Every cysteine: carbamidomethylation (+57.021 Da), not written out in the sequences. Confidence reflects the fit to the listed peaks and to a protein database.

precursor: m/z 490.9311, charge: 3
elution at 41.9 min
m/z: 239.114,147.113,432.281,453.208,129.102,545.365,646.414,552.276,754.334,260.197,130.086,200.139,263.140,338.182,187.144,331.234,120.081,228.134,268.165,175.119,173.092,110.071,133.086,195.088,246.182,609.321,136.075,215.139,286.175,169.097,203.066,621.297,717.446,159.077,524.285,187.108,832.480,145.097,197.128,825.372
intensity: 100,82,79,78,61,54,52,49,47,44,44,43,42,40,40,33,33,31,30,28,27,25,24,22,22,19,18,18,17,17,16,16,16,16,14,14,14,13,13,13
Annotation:
m/z 147.113: y1
m/z 260.197: y2
m/z 331.234: y3
m/z 432.281: y4
m/z 545.365: y5
m/z 646.414: y6
m/z 717.446: y7
m/z 832.480: y8
m/z 239.114: b2
m/z 338.182: b3
m/z 453.208: b4
m/z 552.276: b5
m/z 754.334: b7
m/z 825.372: b8
m/z 129.102: y1-H2O
m/z 130.086: y1-NH3
m/z 621.297: b6-H2O
m/z 524.285: a5
m/z 145.097: internal AT-CO
m/z 169.097: internal VS-H2O
m/z 173.092: internal AT
m/z 187.108: internal VS
m/z 187.144: internal TL-CO
m/z 197.128: internal TL-H2O
m/z 203.066: internal SD
m/z 215.139: internal TL
m/z 268.165: internal ATL-H2O
m/z 286.175: internal ATL
m/z 110.071: imm. H
Match: THVDVSDATLTALK (99%)
PTMs: none
Formula: C63H107N17O23
Mass error: -0.7 ppm
Matched intensity: 78%
Precursor neutral mass: 1469.771 Da
Order not fixed by the main ion series: T1-H2

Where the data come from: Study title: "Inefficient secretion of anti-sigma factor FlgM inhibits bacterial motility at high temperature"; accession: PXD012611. In terms of species, the sample is from Escherichia coli. Sample conditions: run type: fraction series; material: cells; pool: peptides of all growth temperatures (37°C and 42°C); extract: high pH reversed-phase peptide fraction. The protease here was trypsin. Instrument for these spectra: Q Exactive.